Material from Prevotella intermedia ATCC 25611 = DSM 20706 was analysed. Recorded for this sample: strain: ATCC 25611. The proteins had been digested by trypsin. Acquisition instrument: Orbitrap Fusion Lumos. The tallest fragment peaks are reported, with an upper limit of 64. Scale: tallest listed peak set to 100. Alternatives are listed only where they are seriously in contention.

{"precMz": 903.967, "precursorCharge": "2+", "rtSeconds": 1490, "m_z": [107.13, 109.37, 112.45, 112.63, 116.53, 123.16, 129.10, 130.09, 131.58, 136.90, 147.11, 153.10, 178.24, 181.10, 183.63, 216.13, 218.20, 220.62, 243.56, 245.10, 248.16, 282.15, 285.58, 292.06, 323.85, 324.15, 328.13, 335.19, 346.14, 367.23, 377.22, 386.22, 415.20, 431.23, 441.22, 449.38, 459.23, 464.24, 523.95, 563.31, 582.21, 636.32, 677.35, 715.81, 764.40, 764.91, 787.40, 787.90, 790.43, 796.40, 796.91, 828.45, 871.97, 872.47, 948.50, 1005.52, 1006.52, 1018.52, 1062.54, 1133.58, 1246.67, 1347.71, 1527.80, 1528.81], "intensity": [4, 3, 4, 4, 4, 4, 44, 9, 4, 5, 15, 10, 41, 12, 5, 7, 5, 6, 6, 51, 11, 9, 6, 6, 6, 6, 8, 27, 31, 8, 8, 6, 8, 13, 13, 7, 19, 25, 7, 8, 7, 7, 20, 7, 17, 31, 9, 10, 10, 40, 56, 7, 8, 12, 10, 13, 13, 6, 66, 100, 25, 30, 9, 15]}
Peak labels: y1-H2O at 129.10, y1-NH3 at 130.09, y1 at 147.11, b2 at 216.13, internal-PM(ox) at 245.10, y2 at 248.16, internal-PM(ox)T-H2O at 328.13, y3 at 335.19, internal-PM(ox)T at 346.14, internal-PM(ox)TI at 459.23, y4 at 464.24, y5 at 563.31, y6 at 677.35, y16-CH4SO^2 at 764.40, y16-CH4SO^2 iso1 at 764.91, y16-H2O^2 at 787.40, y16-NH3^2 at 787.90, y7 at 790.43, y16^2 at 796.40, y16^2 iso1 at 796.91, parent-CH4SO^2 at 871.97, parent-CH4SO^2 iso1 at 872.47, y9 at 948.50, y10 at 1005.52, y10 iso1 at 1006.52, y11 at 1062.54, y12 at 1133.58, y13 at 1246.67, y14 at 1347.71, y16-CH4SO at 1527.80, y16-CH4SO iso1 at 1528.81
Suggested sequence: SKPM(ox)TIAGGGTLNVESTK
Confidence: very strong
Modifications: oxidation on M4
Intensity explained: 75%
Cleavages seen: 14 of 17
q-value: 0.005
Measured neutral mass: 1805.919 Da